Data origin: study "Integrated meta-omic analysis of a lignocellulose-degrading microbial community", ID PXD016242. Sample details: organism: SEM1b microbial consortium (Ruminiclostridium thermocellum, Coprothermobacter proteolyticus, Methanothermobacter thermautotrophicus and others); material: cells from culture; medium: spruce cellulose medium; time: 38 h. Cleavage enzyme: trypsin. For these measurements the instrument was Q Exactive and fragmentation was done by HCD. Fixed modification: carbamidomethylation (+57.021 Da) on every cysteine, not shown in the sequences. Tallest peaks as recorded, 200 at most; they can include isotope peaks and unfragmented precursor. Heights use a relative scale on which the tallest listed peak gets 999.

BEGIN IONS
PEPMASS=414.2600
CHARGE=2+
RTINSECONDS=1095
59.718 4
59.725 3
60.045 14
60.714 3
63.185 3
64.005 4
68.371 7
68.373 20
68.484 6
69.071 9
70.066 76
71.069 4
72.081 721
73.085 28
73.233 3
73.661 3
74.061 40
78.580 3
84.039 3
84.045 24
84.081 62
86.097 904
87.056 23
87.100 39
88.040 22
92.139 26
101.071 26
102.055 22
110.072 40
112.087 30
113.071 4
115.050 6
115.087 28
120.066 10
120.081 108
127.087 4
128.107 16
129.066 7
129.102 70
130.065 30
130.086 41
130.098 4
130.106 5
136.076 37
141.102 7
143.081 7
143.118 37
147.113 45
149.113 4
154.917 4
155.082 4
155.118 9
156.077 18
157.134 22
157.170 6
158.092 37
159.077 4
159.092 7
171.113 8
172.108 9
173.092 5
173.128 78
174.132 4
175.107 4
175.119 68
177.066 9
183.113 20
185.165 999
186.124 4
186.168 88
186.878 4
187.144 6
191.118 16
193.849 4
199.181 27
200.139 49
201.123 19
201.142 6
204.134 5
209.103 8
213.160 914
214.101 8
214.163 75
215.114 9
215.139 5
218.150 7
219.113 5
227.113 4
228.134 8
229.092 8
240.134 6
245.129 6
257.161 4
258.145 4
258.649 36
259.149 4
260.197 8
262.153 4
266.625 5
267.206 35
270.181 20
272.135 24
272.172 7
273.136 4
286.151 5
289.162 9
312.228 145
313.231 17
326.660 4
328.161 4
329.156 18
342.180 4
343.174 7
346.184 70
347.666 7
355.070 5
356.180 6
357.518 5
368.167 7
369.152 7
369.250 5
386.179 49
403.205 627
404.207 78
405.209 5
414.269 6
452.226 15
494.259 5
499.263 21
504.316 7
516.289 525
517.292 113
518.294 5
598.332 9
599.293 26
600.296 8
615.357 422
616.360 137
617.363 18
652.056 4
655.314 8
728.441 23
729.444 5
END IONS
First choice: IVVIGGNR (0.98)
Modifications: none | Chemical formula: C36H66N12O10 | Bond coverage: 6 of 7 | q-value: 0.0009 | Protein match: UDP-N-acetylglucosamine 1-carboxyvinyltransferase (murA, A0A1H2SRV0) | Protein positions: 4-11 | Organism: Tepidimicrobium xylanilyticum | Neutral mass: 826.505 Da | Order taken from the database: I1-V2
Matched peaks: 72.081 is immonium V | 73.085 is immonium V M+1 | 86.097 is immonium L/I | 87.056 is immonium N | 87.100 is immonium L/I M+1 | 112.087 is immonium R-NH3 | 115.050 is internal GG | 143.118 is internal IG-CO | 158.092 is y1-NH3 | 171.113 is internal IG | 175.119 is y1 | 185.165 is a2 | 186.168 is a2 M+1 | 213.160 is b2 | 214.163 is b2 M+1 | 228.134 is internal IGG | 229.092 is internal GGN | 258.649 is y5²⁺ | 259.149 is y5²⁺ M+1 | 270.181 is internal VIG | 272.135 is y2-NH3 | 273.136 is y2-NH3 M+1 | 289.162 is y2 | 312.228 is b3 | 313.231 is b3 M+1 | 329.156 is y3-NH3 | 342.180 is internal IGGN | 346.184 is y3 | 369.250 is internal VVIG | 386.179 is y4-NH3 | 403.205 is y4 | 404.207 is y4 M+1 | 405.209 is y4 M+2 | 499.263 is y5-NH3 | 516.289 is y5 | 517.292 is y5 M+1 | 518.294 is y5 M+2 | 598.332 is y6-NH3 | 615.357 is y6 | 616.360 is y6 M+1 | 617.363 is y6 M+2